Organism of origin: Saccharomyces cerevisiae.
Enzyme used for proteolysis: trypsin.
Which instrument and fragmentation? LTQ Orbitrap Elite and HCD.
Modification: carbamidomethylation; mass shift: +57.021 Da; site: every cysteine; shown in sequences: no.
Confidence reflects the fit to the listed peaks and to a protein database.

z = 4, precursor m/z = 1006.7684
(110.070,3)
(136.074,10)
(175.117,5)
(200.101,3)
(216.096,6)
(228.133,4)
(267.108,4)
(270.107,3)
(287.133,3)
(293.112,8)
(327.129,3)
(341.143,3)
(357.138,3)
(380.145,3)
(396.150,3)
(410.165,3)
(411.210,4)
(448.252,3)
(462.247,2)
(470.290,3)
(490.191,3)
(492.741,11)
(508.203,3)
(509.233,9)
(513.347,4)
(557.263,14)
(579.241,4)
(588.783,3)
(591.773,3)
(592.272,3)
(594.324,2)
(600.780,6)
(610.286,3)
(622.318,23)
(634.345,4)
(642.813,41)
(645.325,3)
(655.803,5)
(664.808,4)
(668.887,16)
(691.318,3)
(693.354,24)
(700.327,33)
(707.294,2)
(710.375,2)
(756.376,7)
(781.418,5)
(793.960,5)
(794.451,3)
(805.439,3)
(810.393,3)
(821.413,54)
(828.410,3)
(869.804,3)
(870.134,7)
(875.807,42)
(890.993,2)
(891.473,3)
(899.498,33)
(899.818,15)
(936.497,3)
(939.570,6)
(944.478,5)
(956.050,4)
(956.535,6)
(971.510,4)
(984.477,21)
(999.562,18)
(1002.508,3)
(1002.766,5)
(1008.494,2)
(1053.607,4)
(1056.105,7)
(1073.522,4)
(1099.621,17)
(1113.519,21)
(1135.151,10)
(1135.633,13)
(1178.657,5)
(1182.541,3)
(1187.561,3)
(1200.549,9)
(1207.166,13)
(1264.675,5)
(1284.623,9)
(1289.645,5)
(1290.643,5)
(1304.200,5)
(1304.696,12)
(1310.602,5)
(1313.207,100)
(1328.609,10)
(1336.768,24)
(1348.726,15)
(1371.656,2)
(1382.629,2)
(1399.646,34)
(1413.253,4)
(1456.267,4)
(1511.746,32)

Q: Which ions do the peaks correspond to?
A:
- y1, 175.117
- y4, 513.347
- y8, 939.570
- y8++, 470.290
- y9, 1053.607
- y12, 1336.768
- y12++, 668.887
- y14++, 793.960
- y16++, 899.498
- y17++, 956.050
- y18++, 999.562
- y19++, 1056.105
- y20++, 1099.621
- y22++, 1178.657
- y23++, 1207.166
- y24++, 1264.675
- y25++, 1313.207
- y25+++, 875.807
- y26++, 1348.726
- y28++, 1456.267
- b2, 267.108
- b3, 396.150
- b4, 509.233
- b5, 622.318
- b6, 693.354
- b7, 821.413
- b7++, 411.210
- b8, 984.477
- b8++, 492.741
- b9, 1113.519
- b9++, 557.263
- b10, 1200.549
- b10++, 600.780
- b11, 1328.609
- b11++, 664.808
- b12, 1399.646
- b12++, 700.327
- y16-NH3++, 890.993
- y25-H2O++, 1304.200
- y25-NH3++, 1304.696
- b10-H2O, 1182.541
- b10-H2O++, 591.773
- b11-H2O, 1310.602
- b11-H2O++, 655.803
- b12-NH3, 1382.629
- b12-H2O++, 691.318
- a5, 594.324
- a12, 1371.656
- parent-NH3++++, 1002.508
- int. AQ, 200.101
- int. SQ, 216.096
- int. PDG, 270.107
- int. SQA, 287.133
- int. YE, 293.112
- int. APDG, 341.143
- int. PDGS, 357.138
- int. YES, 380.145
- int. LPNH, 462.247
- int. QYES, 508.203
- immonium H, 110.070
- immonium Y, 136.074
- b10-H2O++ isotope, 592.272
- parent-NH3++++ isotope, 1002.766

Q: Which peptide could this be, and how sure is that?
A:
1. HEELLAQYESQAPDGSASISLPNHIPSVNPSNKPIKR, almost certain, 99%

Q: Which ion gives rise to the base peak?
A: m/z 1313.207 represents y25++, namely the last 25 residues (PDGSASISLPNHIPSVNPSNKPIKR), charge 2+.

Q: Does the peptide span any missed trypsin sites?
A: The chain stayed uncut after K36, which makes 1.